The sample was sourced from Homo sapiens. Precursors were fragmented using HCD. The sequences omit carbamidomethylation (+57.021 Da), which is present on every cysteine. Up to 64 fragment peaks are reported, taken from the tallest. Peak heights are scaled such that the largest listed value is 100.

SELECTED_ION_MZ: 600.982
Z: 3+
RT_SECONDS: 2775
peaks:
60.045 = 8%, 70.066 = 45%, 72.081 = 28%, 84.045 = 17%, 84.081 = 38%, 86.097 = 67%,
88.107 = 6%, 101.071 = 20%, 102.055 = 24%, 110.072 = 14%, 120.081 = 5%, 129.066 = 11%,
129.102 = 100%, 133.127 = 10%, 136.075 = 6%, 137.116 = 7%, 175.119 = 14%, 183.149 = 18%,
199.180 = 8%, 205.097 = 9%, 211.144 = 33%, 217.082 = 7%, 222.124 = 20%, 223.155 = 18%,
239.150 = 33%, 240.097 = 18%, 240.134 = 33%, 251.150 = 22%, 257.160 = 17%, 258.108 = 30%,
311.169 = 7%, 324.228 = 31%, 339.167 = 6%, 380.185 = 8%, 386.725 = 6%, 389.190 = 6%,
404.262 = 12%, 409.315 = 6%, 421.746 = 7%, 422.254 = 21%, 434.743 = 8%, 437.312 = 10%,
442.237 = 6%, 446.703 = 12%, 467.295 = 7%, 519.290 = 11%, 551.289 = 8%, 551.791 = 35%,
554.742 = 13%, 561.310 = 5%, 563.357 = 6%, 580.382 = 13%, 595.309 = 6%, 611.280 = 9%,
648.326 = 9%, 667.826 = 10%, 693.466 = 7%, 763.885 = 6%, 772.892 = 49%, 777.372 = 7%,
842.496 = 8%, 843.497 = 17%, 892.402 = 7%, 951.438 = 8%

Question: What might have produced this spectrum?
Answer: KQPLLLSEDEEDTKR
Confidence: 99%
Other candidates: nothing close

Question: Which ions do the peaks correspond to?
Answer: 175.119 y1, 404.262 y3, 519.290 y4, 648.326 y5, 777.372 y6, 389.190 y6++, 892.402 y7, 446.703 y7++, 554.742 y9++, 611.280 y10++, 667.826 y11++, 772.892 y13++, 257.160 b2, 467.295 b4, 580.382 b5, 693.466 b6, 380.185 y6-H2O++, 763.885 y13-H2O++, 239.150 b2-H2O, 240.134 b2-NH3, 120.081 b2-H2O++, 563.357 b5-NH3, 595.309 parent-NH3+++, 324.228 PLL internal, 437.312 PLLL internal, 60.045 imm. S, 70.066 imm. P, 84.045 imm. E-H2O, 84.081 imm. K-NH3, 86.097 imm. L/I, 101.071 imm. Q, 102.055 imm. E

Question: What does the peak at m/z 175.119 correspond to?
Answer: At m/z 175.119: y1, corresponding to the last residue (R), charge 1+.

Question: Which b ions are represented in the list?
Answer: b2, b4, b5 and b6.